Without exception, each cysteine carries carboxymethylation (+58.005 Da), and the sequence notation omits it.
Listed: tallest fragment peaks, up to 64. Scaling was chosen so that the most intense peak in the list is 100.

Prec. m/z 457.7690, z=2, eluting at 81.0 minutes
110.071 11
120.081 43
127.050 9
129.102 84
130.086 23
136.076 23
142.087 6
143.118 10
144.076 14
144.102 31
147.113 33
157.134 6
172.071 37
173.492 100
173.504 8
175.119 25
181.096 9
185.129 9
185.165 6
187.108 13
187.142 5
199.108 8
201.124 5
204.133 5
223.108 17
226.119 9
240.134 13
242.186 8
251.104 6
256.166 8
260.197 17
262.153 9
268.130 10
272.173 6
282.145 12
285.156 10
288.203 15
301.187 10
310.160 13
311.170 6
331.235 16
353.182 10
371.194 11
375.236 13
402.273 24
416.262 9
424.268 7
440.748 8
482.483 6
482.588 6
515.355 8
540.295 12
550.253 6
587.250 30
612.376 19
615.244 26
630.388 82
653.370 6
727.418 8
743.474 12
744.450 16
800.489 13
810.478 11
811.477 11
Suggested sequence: NGLS[Formyl]LAALK (0.90)
Elemental formula: C40H71N11O13
Theoretical neutral mass: 913.5233 Da
Precursor error: +0.2 ppm
Intensity explained: 41%
Source protein: Histone H1.5 (H1-5, P16401)
Position in protein: 58-66
Taxon: Homo sapiens
Observed mass: 913.523 Da
Order not fixed by the main ion series: none
Ions assigned:
110.071 11 ?
120.081 43 ?
127.050 9 ?
129.102 84 y1-H2O
130.086 23 y1-NH3
136.076 23 ?
142.087 6 ?
143.118 10 ?
144.076 14 a2
144.102 31 ?
147.113 33 y1
157.134 6 ?
172.071 37 b2
173.492 100 ?
173.504 8 ?
175.119 25 ?
181.096 9 ?
185.129 9 ?
185.165 6 ?
187.108 13 ?
187.142 5 ?
199.108 8 ?
201.124 5 ?
204.133 5 ?
223.108 17 ?
226.119 9 ?
240.134 13 ?
242.186 8 y2-H2O
251.104 6 ?
256.166 8 internal LAA
260.197 17 y2
262.153 9 ?
268.130 10 b3-NH3
272.173 6 ?
282.145 12 ?
285.156 10 b3
288.203 15 ?
301.187 10 ?
310.160 13 ?
311.170 6 ?
331.235 16 y3
353.182 10 ?
371.194 11 internal S[Formyl]LAA
375.236 13 ?
402.273 24 y4
416.262 9 ?
424.268 7 ?
440.748 8 ?
482.483 6 ?
482.588 6 ?
515.355 8 y5
540.295 12 ?
550.253 6 ?
587.250 30 ?
612.376 19 y6-H2O
615.244 26 ?
630.388 82 y6
653.370 6 ?
727.418 8 ?
743.474 12 y7
744.450 16 ?
800.489 13 y8
810.478 11 ?
811.477 11 ?

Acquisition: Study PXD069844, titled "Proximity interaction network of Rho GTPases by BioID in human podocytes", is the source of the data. organism=Homo sapiens. Sample conditions: material: immortalized podocytes, streptavidin pulldown; treatment: BioID bait Rac1; genotype: nucleotide-free mutant. Proteins were proteolysed with trypsin. MS used: Orbitrap Fusion.